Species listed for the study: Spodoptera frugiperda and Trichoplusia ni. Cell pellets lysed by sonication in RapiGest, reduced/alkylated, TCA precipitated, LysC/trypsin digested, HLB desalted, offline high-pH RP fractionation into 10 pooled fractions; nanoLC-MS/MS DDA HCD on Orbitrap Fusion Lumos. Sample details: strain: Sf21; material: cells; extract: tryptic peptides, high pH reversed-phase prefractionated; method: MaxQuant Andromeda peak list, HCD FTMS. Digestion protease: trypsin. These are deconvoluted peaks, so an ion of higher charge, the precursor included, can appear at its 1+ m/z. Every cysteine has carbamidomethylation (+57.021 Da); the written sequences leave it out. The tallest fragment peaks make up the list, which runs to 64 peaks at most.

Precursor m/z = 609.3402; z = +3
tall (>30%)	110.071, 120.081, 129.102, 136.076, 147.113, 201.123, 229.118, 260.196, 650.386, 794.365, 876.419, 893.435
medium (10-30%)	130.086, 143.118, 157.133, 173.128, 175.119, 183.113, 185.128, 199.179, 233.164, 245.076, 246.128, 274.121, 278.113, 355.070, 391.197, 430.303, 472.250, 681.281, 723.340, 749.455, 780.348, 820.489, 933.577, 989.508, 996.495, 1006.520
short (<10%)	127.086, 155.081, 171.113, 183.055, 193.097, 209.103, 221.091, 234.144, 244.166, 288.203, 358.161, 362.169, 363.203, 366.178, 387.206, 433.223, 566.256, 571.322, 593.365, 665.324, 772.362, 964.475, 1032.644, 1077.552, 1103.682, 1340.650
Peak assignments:
ion	m/z
H immonium	110.071
y1-H2O+	129.102
y1-NH3+	130.086
Y immonium	136.076
internal AV-CO	143.118
y1+	147.113
internal LA-CO	157.133
internal AV	171.113
internal LA	185.128
internal GY-CO	193.097
a2+	201.123
internal HA	209.103
internal GY	221.091
b2+	229.118
y2+	260.196
internal GYG	278.113
b3+	358.161
b6++	362.169
internal LDH	366.178
internal AVGY	391.197
y4+	430.303
y5+	593.365
y6+	650.386
y7+	749.455
b7+	794.365
y8+	820.489
b8+	893.435
y9+	933.577
b9+	1006.520
y10+	1032.644
b10+	1077.552
y11+	1103.682
Proposed peptide: VEELDHAVLAVGYGILK [0.45]; alternatively IDELDHAVLAVGYGILK [0.45]
More than one peptide fits the precursor and some of the fragments.